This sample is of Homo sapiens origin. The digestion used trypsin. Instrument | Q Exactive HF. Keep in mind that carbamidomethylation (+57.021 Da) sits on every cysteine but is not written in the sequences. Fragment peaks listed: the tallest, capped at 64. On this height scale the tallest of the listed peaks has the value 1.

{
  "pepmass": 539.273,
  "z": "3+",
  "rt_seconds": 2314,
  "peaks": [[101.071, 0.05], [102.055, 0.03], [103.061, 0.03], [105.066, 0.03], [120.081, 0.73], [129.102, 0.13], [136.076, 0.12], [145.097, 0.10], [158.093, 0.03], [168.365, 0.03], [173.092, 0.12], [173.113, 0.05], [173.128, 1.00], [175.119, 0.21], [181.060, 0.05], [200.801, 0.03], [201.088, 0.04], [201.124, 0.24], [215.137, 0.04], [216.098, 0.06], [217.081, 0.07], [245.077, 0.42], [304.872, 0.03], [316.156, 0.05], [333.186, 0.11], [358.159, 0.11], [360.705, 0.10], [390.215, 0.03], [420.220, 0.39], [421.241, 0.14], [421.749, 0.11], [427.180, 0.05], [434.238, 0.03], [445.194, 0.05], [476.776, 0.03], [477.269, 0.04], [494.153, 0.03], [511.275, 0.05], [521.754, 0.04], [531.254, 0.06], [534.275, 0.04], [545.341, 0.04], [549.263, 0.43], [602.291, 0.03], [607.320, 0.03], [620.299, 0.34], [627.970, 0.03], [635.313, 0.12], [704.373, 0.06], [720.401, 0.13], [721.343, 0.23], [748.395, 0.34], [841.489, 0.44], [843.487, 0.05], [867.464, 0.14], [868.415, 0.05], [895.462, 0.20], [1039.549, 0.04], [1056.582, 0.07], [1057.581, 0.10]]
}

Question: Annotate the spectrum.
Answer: y1 at 175.119; y3 at 333.186; y4 at 420.220; y5 at 549.263; y6 at 620.299; y7 at 721.343; y8 at 868.415; b4 at 534.275; b5 at 635.313; b6 at 748.395; b7 at 895.462; y1-17 at 158.093; y3-17 at 316.156; y5-18 at 531.254; y6-18 at 602.291; a5 at 607.320; a6 at 720.401; int TA-28 at 145.097; int TA at 173.092; int AE at 201.088; int TL at 215.137; int DT at 217.081; E immonium at 102.055; F immonium at 120.081; Y immonium at 136.076

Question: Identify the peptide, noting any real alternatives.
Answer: YVRDTLFTAESGTR, confident, 99%

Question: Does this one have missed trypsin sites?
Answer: 1; cleavage was missed after R3.

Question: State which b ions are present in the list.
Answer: b4, b5, b6 and b7.

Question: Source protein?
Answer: Collagen alpha-1(XIV) chain (COL14A1, Q05707), residues 1118 to 1131.

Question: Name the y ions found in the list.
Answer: y1, y3, y4, y5, y6, y7 and y8.